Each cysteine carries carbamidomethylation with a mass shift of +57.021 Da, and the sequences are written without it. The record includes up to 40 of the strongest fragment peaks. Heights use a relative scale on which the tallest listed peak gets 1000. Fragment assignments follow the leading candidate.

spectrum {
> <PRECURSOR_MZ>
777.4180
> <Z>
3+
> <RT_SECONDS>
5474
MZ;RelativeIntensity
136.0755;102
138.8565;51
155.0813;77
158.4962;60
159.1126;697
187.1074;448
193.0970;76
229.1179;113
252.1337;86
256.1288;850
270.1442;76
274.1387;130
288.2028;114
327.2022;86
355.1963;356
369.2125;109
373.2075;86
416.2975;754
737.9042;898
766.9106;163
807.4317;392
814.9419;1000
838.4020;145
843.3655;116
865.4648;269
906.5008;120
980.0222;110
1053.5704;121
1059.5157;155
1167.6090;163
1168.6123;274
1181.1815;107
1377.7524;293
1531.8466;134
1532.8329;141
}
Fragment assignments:
* 416.2975 = y3 +IRK
* 807.4317 = y6 +FED
* 906.5008 = y7 +V
* 1053.5704 = y8 +F
* 1167.6090 = y9 +N
* 1377.7524 = y11 +PI
* 737.9042 = y12²⁺ +P
* 814.9419 = y14²⁺ +PG
* 865.4648 = y15²⁺ +T
* 187.1074 = b2 +SV
* 274.1387 = b3 +S
* 373.2075 = b4 +V
* 256.1288 = b3-H2O
* 355.1963 = b4-H2O
* 159.1126 = a2
* 155.0813 = internal PG
* 229.1179 = internal LD
* 252.1337 = internal PGP
Best candidate: SVSVLDTPGPPINFVFEDIRK - near certain
Modified residues: none
Organism: Mus musculus
Residues the ladder does not order: S1-V2, L5-D6, P8-G9, P11-I12, F16-D18, I19-K21

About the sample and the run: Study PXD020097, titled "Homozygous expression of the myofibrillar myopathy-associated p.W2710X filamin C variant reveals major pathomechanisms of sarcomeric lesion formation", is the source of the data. Species of origin: Mus musculus. Experimental condition: material: soleus muscle fiber sarcoplasm, laser-microdissected; extract: tryptic digest. Protein cleavage by trypsin. The peptides were measured on Q Exactive.